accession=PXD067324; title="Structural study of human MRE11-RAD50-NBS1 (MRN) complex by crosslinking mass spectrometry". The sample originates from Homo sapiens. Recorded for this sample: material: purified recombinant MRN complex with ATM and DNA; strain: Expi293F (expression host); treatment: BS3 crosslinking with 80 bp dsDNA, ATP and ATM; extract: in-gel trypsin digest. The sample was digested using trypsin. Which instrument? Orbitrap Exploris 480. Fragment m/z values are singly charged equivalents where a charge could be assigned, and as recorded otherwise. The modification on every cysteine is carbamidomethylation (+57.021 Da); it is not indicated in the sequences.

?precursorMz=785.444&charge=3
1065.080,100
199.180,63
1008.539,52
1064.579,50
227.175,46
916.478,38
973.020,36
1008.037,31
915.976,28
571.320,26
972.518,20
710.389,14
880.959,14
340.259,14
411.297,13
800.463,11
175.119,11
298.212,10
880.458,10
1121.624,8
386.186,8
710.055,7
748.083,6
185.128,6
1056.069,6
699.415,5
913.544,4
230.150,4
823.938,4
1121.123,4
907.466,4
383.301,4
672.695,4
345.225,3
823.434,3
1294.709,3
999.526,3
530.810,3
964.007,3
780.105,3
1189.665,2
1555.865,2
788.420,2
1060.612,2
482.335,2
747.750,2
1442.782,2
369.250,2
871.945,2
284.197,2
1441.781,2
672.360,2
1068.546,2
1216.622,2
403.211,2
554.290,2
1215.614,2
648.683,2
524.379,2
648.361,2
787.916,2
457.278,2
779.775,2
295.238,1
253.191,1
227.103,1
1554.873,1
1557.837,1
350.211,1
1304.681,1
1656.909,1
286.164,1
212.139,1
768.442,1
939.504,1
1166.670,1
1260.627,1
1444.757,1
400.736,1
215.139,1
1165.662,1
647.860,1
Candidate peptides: {"IILALANANRDEFLTKPEVAR": "confident"}
PTMs: none
Chemical formula: C105H176N30O31
Theoretical neutral mass: 2353.3118 Da
Share of listed intensity explained: 95%
Bond coverage: 17 of 20
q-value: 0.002
Protein's organism: Homo sapiens
Precursor neutral mass: 2353.310 Da
Peptide ends: one end was not made by the enzyme
Assigned peaks: {"y19++ isotope": 1065.080, "a2": 199.180, "y18++ isotope": 1008.539, "y19++": 1064.579, "b2": 227.175, "y16++ isotope": 916.478, "y17++ isotope": 973.020, "y18++": 1008.037, "y16++": 915.976, "y5": 571.320, "y17++": 972.518, "y19+++ isotope": 710.389, "y15++ isotope": 880.959, "b3": 340.259, "b4": 411.297, "y7": 800.463, "y1": 175.119, "internal ILA": 298.212, "y15++": 880.458, "y20++ isotope": 1121.624, "y19+++": 710.055, "internal LA": 185.128, "y19-NH3++": 1056.069, "y6": 699.415, "y8": 913.544, "internal TK": 230.150, "y14++ isotope": 823.938, "y20++": 1121.123, "y16-NH3++": 907.466, "a4": 383.301, "y18+++ isotope": 672.695, "y3": 345.225, "y14++": 823.434, "b12": 1294.709, "y18-NH3++": 999.526, "y9++": 530.810, "y17-NH3++": 964.007, "parent-NH3+++ isotope": 780.105, "y10": 1189.665, "b14 isotope": 1555.865, "y13++ isotope": 788.420, "y9": 1060.612, "y20+++": 747.750, "y12-H2O": 1442.782, "internal LALA": 369.250, "y15-NH3++": 871.945, "b13": 1441.781, "y18+++": 672.360, "y5-NH3": 554.290, "b5": 524.379, "b12++ isotope": 648.361, "y13++": 787.916, "y8++": 457.278, "parent-NH3+++": 779.775, "internal PE": 227.103, "b14": 1554.873, "y6++": 350.211, "y11": 1304.681, "y5++": 286.164, "internal TK-H2O": 212.139, "b11 isotope": 1166.670, "y7++": 400.736, "internal LT": 215.139, "b11": 1165.662, "b12++": 647.860}